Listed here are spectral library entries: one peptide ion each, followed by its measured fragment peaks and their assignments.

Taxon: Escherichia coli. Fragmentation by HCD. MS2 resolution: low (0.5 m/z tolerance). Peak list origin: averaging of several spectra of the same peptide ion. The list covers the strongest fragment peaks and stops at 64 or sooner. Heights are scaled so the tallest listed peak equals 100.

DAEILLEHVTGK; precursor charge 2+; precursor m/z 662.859
129.0 Th, 15
130.0 Th, 13
136.1 Th, 30
143.1 Th, 23
147.1 Th, 19 "y1+"
159.0 Th, 36 "a2+"
171.2 Th, 13
175.1 Th, 11
185.1 Th, 14
187.1 Th, 47 "b2+"
199.2 Th, 13
201.1 Th, 16
204.1 Th, 12 "y2+"
215.1 Th, 19
224.9 Th, 12
230.2 Th, 12
237.0 Th, 16
249.2 Th, 19
251.0 Th, 26
263.1 Th, 33
305.2 Th, 24 "y3+"
316.1 Th, 84 "b3+"
337.8 Th, 13
355.2 Th, 13
392.2 Th, 14
394.1 Th, 18
401.1 Th, 26
429.1 Th, 39 "b4+"
430.5 Th, 15
440.3 Th, 14
448.8 Th, 21 "y8++"
505.3 Th, 19 "y9++"
541.5 Th, 24
542.3 Th, 12 "b5+"
567.3 Th, 21
568.3 Th, 15
592.5 Th, 18
605.6 Th, 17 "y11++"
634.2 Th, 16
639.9 Th, 11
641.0 Th, 14
644.3 Th, 45
645.3 Th, 76
646.4 Th, 12
653.9 Th, 36 "p-H2O++"
655.4 Th, 12 "b6+"
670.5 Th, 14 "y6+"
683.5 Th, 19
686.1 Th, 12
707.3 Th, 12
753.6 Th, 13
783.5 Th, 43 "y7+"
784.5 Th, 21
815.6 Th, 11
836.5 Th, 17
837.5 Th, 21
896.6 Th, 100 "y8+"
897.5 Th, 26 "y8+ isotope"
921.5 Th, 16 "b8+"
966.6 Th, 14
994.8 Th, 12
1009.6 Th, 42 "y9+"
1010.8 Th, 16 "y9+ isotope"
1121.7 Th, 14 "b10+ or y10-NH3+"
Estimated confidence: near certain, 99%

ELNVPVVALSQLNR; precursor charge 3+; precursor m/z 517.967
129.0 Th, 6
130.1 Th, 8
143.1 Th, 6
147.0 Th, 7
157.1 Th, 8 "y1-H2O+"
169.2 Th, 25
171.2 Th, 7
175.1 Th, 10 "y1+"
185.2 Th, 8
197.1 Th, 33
198.1 Th, 7
215.2 Th, 19 "a2+"
216.1 Th, 7
243.0 Th, 6 "b2+"
258.1 Th, 11
272.1 Th, 6 "y2-NH3+"
275.1 Th, 9
289.1 Th, 16 "y2+"
296.2 Th, 17
311.2 Th, 7
339.2 Th, 46 "b3-H2O+"
357.3 Th, 22 "b3+"
367.2 Th, 16 "b7-H2O++"
376.2 Th, 8 "b7++"
385.2 Th, 6 "y3-NH3+"
388.4 Th, 7
402.3 Th, 24 "y3+"
403.4 Th, 7 "y3+ isotope"
406.2 Th, 6
410.2 Th, 18
411.3 Th, 9
412.3 Th, 7
428.2 Th, 6 "a4+"
438.2 Th, 15 "b4-H2O+"
456.3 Th, 23 "b4+"
480.6 Th, 6
499.7 Th, 7
508.8 Th, 9
510.3 Th, 11
530.3 Th, 29 "y4+"
553.4 Th, 10 "b5+"
600.3 Th, 12 "y5-NH3+"
610.5 Th, 6
617.4 Th, 100 "y5+"
618.3 Th, 21 "y5+ isotope"
630.4 Th, 7
634.2 Th, 14
648.5 Th, 13
652.2 Th, 29 "b6+"
653.4 Th, 9 "b6+ isotope"
723.5 Th, 9
728.1 Th, 7
730.5 Th, 41 "y6+"
731.4 Th, 8 "y6+ isotope"
751.5 Th, 7 "b7+"
776.4 Th, 6
784.6 Th, 7
801.4 Th, 61 "y7+"
802.5 Th, 31 "y7+ isotope"
822.6 Th, 17 "b8+"
900.5 Th, 29 "y8+"
901.6 Th, 13 "y8+ isotope"
999.6 Th, 6 "y9+"
1070.6 Th, 7
Estimated confidence: near certain, 99%

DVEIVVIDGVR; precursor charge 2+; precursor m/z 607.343
120.2 Th, 9
129.2 Th, 13
136.1 Th, 10
147.2 Th, 12
149.0 Th, 19
175.1 Th, 15 "y1+"
183.2 Th, 10
185.3 Th, 10
187.1 Th, 55 "a2+"
197.2 Th, 7 "b2-H2O+"
199.2 Th, 10
213.1 Th, 9
215.0 Th, 53 "b2+"
219.1 Th, 33
221.1 Th, 15
225.1 Th, 22
238.4 Th, 7
239.2 Th, 7
243.1 Th, 7
247.1 Th, 7
256.1 Th, 10
261.2 Th, 7
269.4 Th, 7
295.0 Th, 9
299.0 Th, 9
331.1 Th, 30 "y3+"
332.2 Th, 11
344.2 Th, 40 "b3+"
347.3 Th, 10
359.0 Th, 7
370.2 Th, 10
423.5 Th, 8
446.3 Th, 16 "y4+"
457.2 Th, 12 "b4+"
458.4 Th, 9
460.3 Th, 7
511.1 Th, 7
526.3 Th, 12
554.4 Th, 16
556.4 Th, 7 "b5+"
559.3 Th, 25 "y5+"
589.5 Th, 89
598.1 Th, 13
598.9 Th, 10
599.9 Th, 7
658.4 Th, 68 "y6+"
659.3 Th, 9 "y6+ isotope"
701.5 Th, 10
705.5 Th, 8
717.9 Th, 7
732.6 Th, 11
757.5 Th, 100 "y7+"
758.6 Th, 10 "y7+ isotope"
787.6 Th, 9
805.4 Th, 7
823.2 Th, 7
836.7 Th, 7
837.6 Th, 7
845.3 Th, 16
853.4 Th, 17
870.6 Th, 38 "y8+"
873.2 Th, 10
946.4 Th, 11
999.6 Th, 31 "y9+"
Estimated confidence: near certain, 99%

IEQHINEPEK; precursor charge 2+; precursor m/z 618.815
215.2 Th, 38 "a2+"
227.2 Th, 14
240.1 Th, 10
243.3 Th, 27 "b2+"
249.1 Th, 16
251.2 Th, 7
258.3 Th, 17
266.2 Th, 7
276.1 Th, 7 "y2+"
357.2 Th, 7
365.4 Th, 9 "y6++"
371.2 Th, 15 "b3+"
373.3 Th, 100 "y3+"
374.3 Th, 8 "y3+ isotope"
377.0 Th, 10
395.3 Th, 7
432.9 Th, 7 "b7++"
433.9 Th, 54 "y7++"
466.2 Th, 7
471.6 Th, 13
476.1 Th, 12
480.6 Th, 34
484.4 Th, 13 "y4-H2O+"
489.1 Th, 88
489.7 Th, 32
490.4 Th, 8 "b4-H2O+"
494.2 Th, 19
498.0 Th, 19 "y8++"
502.4 Th, 13 "y4+"
508.3 Th, 39 "b4+"
510.2 Th, 8
519.3 Th, 7
536.2 Th, 9
544.6 Th, 8
545.8 Th, 13 "b9++"
553.5 Th, 62
558.4 Th, 8
562.2 Th, 13
588.3 Th, 11
600.9 Th, 10
604.7 Th, 12
605.5 Th, 17
610.4 Th, 29
616.3 Th, 59 "y5+"
621.4 Th, 28 "b5+"
622.3 Th, 13 "b5+ isotope"
729.4 Th, 66 "y6+"
730.4 Th, 25 "y6+ isotope"
734.5 Th, 8
735.4 Th, 19 "b6+"
736.4 Th, 12
751.4 Th, 17
847.2 Th, 8
864.5 Th, 52 "b7+"
865.4 Th, 15 "b7+ isotope"
866.4 Th, 70 "y7+"
867.3 Th, 13 "y7+ isotope"
868.4 Th, 7
977.4 Th, 40
994.5 Th, 44 "y8+"
995.6 Th, 17 "y8+ isotope"
1090.8 Th, 7 "b9+"
1123.6 Th, 21 "y9+"
1124.7 Th, 13 "y9+ isotope"
Estimated confidence: near certain, 99%